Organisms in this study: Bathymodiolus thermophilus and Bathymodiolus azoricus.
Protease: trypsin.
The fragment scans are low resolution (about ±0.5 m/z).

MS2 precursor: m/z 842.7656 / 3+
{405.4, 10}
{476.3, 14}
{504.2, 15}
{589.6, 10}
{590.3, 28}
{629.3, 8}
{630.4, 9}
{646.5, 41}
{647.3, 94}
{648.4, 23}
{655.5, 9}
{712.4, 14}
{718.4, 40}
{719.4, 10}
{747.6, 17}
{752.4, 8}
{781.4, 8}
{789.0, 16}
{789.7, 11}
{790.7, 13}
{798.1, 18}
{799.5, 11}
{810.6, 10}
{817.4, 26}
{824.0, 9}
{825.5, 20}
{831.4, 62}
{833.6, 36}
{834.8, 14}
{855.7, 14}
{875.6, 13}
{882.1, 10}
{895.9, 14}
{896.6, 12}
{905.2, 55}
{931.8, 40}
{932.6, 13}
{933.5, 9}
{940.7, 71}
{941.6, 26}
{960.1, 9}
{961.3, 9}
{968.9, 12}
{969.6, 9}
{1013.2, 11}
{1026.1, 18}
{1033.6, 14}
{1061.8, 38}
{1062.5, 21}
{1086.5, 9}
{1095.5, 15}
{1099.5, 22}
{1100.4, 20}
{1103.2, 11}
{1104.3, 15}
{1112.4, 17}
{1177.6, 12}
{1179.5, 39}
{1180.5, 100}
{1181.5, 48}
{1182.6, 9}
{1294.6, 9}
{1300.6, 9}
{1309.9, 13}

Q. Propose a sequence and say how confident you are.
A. AIQTAAHSDTVTIIATDVAGNATER
Confidence in the match: firm

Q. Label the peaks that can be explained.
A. 405.4 y3, 476.3 y4, 590.3 y5, 647.3 y6, 718.4 y7, 817.4 y8, 1033.6 y10, 1095.5 b11, 1309.9 b13, 655.5 b13^2+, 747.6 b15^2+, 798.1 b16^2+, 855.7 b17^2+, 905.2 b18^2+, 940.7 b19^2+, 968.9 b20^2+, 1026.1 b21^2+, 1061.8 b22^2+, 1112.4 b23^2+, 629.3 y6-H2O, 630.4 y6-NH3, 799.5 y8-H2O, 1086.5 y11-H2O, 646.5 b13-H2O^2+, 931.8 b19-H2O^2+, 1103.2 b23-H2O^2+, 648.4 y6 isotope, 719.4 y7 isotope

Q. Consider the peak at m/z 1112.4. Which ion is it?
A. Assignment for m/z 1112.4: b23^2+, i.e. the first 23 residues (AIQTAAHSDTVTIIATDVAGNAT), charge 2+.

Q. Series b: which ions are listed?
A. b11, b13, b15, b16, b17, b18, b19, b20, b21, b22 and b23.